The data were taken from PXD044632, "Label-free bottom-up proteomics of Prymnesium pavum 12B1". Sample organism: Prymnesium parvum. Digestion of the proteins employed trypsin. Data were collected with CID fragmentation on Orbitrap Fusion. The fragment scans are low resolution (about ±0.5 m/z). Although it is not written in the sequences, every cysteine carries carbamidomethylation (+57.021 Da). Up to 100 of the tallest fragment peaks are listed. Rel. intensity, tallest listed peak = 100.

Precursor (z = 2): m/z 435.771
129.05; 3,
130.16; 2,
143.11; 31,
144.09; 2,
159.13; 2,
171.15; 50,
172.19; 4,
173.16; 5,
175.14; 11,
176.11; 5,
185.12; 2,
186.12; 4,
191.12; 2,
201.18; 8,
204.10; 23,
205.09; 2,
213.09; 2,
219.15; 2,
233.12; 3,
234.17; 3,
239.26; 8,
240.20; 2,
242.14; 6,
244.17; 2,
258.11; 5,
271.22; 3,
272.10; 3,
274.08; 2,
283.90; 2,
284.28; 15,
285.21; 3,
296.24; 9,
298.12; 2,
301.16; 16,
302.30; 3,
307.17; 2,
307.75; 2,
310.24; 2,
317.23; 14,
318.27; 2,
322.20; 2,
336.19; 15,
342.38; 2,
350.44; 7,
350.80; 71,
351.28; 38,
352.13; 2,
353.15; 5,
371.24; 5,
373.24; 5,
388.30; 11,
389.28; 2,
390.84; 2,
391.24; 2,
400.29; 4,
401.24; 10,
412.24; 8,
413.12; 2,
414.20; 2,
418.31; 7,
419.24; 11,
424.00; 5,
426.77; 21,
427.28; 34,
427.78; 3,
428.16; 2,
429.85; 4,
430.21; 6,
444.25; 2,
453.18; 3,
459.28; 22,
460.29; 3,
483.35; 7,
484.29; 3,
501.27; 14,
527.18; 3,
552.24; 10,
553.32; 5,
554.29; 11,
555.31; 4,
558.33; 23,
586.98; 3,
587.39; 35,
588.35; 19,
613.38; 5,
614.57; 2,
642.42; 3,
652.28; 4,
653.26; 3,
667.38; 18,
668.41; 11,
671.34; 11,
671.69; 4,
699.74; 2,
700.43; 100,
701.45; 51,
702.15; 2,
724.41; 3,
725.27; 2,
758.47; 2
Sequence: AVIQAAIGK
Certainty: high
Modifications: none
Molecular formula: C39H71N11O11
Calculated monoisotopic mass: 869.5335 Da
Share of listed intensity explained: 54%
Cleavages seen: 7 of 8
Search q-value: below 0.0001
Measured neutral mass: 869.527 Da
Fragment assignments: 143.11 a2, 171.15 b2, 204.10 y2, 284.28 b3, 317.23 y3, 350.80 y7^2, 371.24 y4-NH3, 388.30 y4, 389.28 y4 isotope, 412.24 b4, 413.12 b4 isotope, 426.77 precursor-H2O^2, 459.28 y5, 460.29 y5 isotope, 483.35 b5, 484.29 b5 isotope, 554.29 b6, 555.31 b6 isotope, 587.39 y6, 667.38 b7, 700.43 y7, 701.45 y7 isotope, 724.41 b8, 725.27 b8 isotope